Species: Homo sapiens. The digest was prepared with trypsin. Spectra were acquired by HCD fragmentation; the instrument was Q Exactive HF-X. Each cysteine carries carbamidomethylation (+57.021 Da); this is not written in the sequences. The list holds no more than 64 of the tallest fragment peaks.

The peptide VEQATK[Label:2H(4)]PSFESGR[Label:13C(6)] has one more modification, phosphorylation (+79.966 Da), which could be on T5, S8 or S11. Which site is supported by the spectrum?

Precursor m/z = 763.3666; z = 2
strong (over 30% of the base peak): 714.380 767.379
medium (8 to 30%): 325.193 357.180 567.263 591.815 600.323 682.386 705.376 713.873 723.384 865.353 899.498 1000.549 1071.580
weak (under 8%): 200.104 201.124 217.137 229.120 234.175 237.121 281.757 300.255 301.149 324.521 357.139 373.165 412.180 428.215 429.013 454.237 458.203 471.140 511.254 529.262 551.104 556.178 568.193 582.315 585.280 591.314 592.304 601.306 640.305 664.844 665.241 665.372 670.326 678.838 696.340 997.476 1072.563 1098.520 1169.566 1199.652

Modification at S8 explains b5 at 529.262, y7 at 865.353 and y8 at 997.476; modification at T5 does not. The evidence from y3 at 325.193, y4 at 454.237 and y5 at 601.306 fits S8 and not S11. site: S8 | peptide: VEQATK[Label:2H(4)]PS[Phospho]FESGR[Label:13C(6)].

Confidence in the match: confident, 99%
Labelled peaks: 714.38 is prec-H3PO4++, 767.38 is y7-H3PO4, 357.18 is b3, 1000.55 is y9-H3PO4, 1071.58 is y10-H3PO4, 600.32 is y11-H3PO4++, 899.50 is y8-H3PO4, 865.35 is y7, 325.19 is y3, 428.22 is b4, 229.12 is b2, 664.84 is y12-H3PO4++, 234.18 is TK[Label:2H(4)] internal, 529.26 is b5, 201.12 is a2, 585.28 is y10++, 601.31 is y5, 1098.52 is y9, 511.25 is b5-H2O, 640.31 is y11-H2O++, 1199.65 is y11-H3PO4, 200.10 is QA internal, 997.48 is y8, 670.33 is y6-H3PO4, 301.15 is QAT internal, 1169.57 is y10, 454.24 is y4